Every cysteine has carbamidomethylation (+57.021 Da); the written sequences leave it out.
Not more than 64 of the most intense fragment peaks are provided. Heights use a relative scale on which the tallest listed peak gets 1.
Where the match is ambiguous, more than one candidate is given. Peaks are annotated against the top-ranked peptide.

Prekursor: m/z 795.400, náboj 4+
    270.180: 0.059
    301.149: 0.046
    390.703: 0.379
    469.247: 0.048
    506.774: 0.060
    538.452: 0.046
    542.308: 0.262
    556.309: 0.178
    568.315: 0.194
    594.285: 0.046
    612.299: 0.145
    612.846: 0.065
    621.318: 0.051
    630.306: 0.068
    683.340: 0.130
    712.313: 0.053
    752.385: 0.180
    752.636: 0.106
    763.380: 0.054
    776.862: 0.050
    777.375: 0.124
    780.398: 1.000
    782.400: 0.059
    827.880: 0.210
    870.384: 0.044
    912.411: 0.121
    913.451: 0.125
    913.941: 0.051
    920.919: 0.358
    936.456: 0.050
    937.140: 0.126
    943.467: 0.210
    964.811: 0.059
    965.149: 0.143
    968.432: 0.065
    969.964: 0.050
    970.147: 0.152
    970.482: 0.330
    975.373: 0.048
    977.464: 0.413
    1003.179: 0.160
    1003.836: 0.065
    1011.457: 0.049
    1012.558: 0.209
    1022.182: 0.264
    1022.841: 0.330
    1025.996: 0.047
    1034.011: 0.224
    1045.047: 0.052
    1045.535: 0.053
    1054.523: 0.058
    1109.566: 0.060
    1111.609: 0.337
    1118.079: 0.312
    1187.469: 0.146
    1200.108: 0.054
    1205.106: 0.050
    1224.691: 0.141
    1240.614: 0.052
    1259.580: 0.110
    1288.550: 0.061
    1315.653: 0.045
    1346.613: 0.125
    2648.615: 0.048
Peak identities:
mz,ion
469.247,y4
568.315,y5
683.340,y6
780.398,y7
390.703,y7++
943.467,y8
1259.580,y11
630.306,y11++
1346.613,y12
827.880,y15++
920.919,y16++
977.464,y17++
1034.011,y18++
936.456,y25+++
970.147,y26+++
1003.179,y27+++
1022.182,y28+++
270.180,b3
556.309,b6
1012.558,b10
506.774,b10++
1111.609,b11
1224.691,b12
612.846,b12++
1118.079,b21++
763.380,y7-NH3
912.411,y16-NH3++
752.385,b8-H2O
1045.047,b20-H2O++
1045.535,b20-NH3++
1109.566,b21-NH3++
970.482,y26+++ isotope
Call: LGVTANDVKNVIIWGNHSSTQYPDVNHAK as its M+1 isotope
Confidence: 0.90
Modifications: none | Chemical formula: C140H217N41O44 | Monoisotopic mass: 3176.6003 Da

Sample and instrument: organism=Homo sapiens. Experimental condition: material: exosomes (extracellular vesicles) from AML blasts; clinical group: acute myeloid leukemia; method: LC-MS/MS, Q Exactive. Enzyme: trypsin. The method of fragmentation was HCD.